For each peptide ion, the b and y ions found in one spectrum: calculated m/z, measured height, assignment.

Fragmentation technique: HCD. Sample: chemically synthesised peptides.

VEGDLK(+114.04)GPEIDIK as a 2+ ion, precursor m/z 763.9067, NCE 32
[
peak 147.113 19 [y1]
peak 229.118 24 [b2]
peak 260.197 31 [y2]
peak 286.140 8 [b3]
peak 375.224 17 [y3]
peak 401.167 17 [b4]
peak 488.308 10 [y4]
peak 507.285 5 [y8^2+]
peak 514.251 6 [b5]
peak 563.827 7 [y9^2+]
peak 617.350 1 [y5]
peak 621.340 3 [y10^2+]
peak 634.312 1 [b11^2+]
peak 649.851 5 [y11^2+]
peak 714.403 23 [y6]
peak 756.389 13 [b6]
peak 771.425 100 [y7]
peak 813.410 4 [b7]
peak 1013.563 33 [y8]
peak 1039.505 6 [b9]
peak 1126.647 10 [y9]
peak 1152.589 4 [b10]
peak 1241.674 4 [y10]
peak 1267.616 4 [b11]
peak 1298.695 16 [y11]
peak 1427.738 2 [y12]
]

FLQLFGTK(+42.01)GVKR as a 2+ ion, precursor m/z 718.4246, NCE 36
[
peak 175.119 19 [y1]
peak 261.160 26 [b2]
peak 303.214 5 [y2]
peak 365.732 2 [y6^2+]
peak 389.218 41 [b3]
peak 394.243 4 [y7^2+]
peak 459.304 13 [y4]
peak 467.777 9 [y8^2+]
peak 502.302 5 [b4]
peak 524.319 4 [y9^2+]
peak 588.348 3 [y10^2+]
peak 629.409 10 [y5]
peak 644.890 4 [y11^2+]
peak 730.457 10 [y6]
peak 787.478 76 [y7]
peak 934.547 100 [y8]
peak 1047.631 61 [y9]
peak 1175.690 29 [y10]
]

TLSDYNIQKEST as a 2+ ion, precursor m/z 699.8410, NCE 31
[
peak 215.139 100 [b2]
peak 302.171 16 [b3]
peak 417.198 11 [b4]
peak 705.378 14 [y6]
peak 819.421 30 [y7]
peak 982.484 22 [y8]
peak 1097.511 15 [y9]
peak 1184.543 85 [y10]
]

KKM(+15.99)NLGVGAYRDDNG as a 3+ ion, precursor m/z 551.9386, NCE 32
[
peak 129.102 53 [b2^2+]
peak 190.082 3 [y2]
peak 257.197 3 [b2]
peak 316.183 6 [b5^2+]
peak 344.694 11 [b6^2+]
peak 394.228 19 [b7^2+]
peak 404.233 3 [b3]
peak 518.276 6 [b4]
peak 631.360 6 [b5]
peak 688.381 22 [b6]
peak 732.867 8 [b13^2+]
peak 739.301 25 [y6]
peak 787.449 8 [b7]
peak 810.338 17 [y7]
peak 867.359 100 [y8]
peak 966.428 11 [y9]
peak 1023.449 11 [y10]
]

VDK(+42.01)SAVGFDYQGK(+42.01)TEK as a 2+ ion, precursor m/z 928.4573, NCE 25
[
peak 147.113 2 [y1]
peak 276.155 2 [y2]
peak 377.203 8 [y3]
peak 385.208 18 [b3]
peak 472.240 7 [b4]
peak 543.277 23 [b5]
peak 547.309 2 [y4]
peak 604.330 10 [y5]
peak 642.346 19 [b6]
peak 699.367 4 [b7]
peak 732.389 4 [y6]
peak 821.410 9 [y14^2+]
peak 846.436 4 [b8]
peak 878.923 2 [y15^2+]
peak 895.452 9 [y7]
peak 961.463 2 [b9]
peak 1010.479 19 [y8]
peak 1157.547 16 [y9]
peak 1214.569 100 [y10]
peak 1252.584 1 [b11]
peak 1313.637 35 [y11]
peak 1384.674 15 [y12]
peak 1471.706 17 [y13]
peak 1479.711 2 [b13]
]

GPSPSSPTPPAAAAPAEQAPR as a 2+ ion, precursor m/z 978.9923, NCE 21
[
peak 272.172 14 [y2]
peak 343.209 6 [y3]
peak 471.267 10 [y4]
peak 513.230 26 [b6]
peak 623.831 18 [y13^2+]
peak 711.331 56 [b8]
peak 722.881 13 [y15^2+]
peak 768.400 37 [y7]
peak 809.913 4 [y17^2+]
peak 839.437 19 [y8]
peak 858.439 100 [y18^2+]
peak 901.955 19 [y19^2+]
peak 910.474 14 [y9]
peak 976.473 7 [b11]
peak 981.511 11 [y10]
peak 1047.510 7 [b12]
peak 1118.548 10 [b13]
peak 1149.601 6 [y12]
peak 1189.585 24 [b14]
peak 1246.654 69 [y13]
peak 1444.754 40 [y15]
peak 1486.717 7 [b17]
peak 1531.786 4 [y16]
peak 1614.776 5 [b18]
peak 1685.813 4 [b19]
]

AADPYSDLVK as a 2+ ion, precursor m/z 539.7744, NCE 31
[
peak 143.081 52 [b2]
peak 147.113 13 [y1]
peak 246.181 3 [y2]
peak 258.108 33 [b3]
peak 359.265 7 [y3]
peak 362.697 3 [y6^2+]
peak 411.224 91 [y7^2+]
peak 468.737 16 [y8^2+]
peak 474.292 5 [y4]
peak 561.324 27 [y5]
peak 724.388 34 [y6]
peak 821.440 100 [y7]
peak 936.467 33 [y8]
peak 1007.504 4 [y9]
]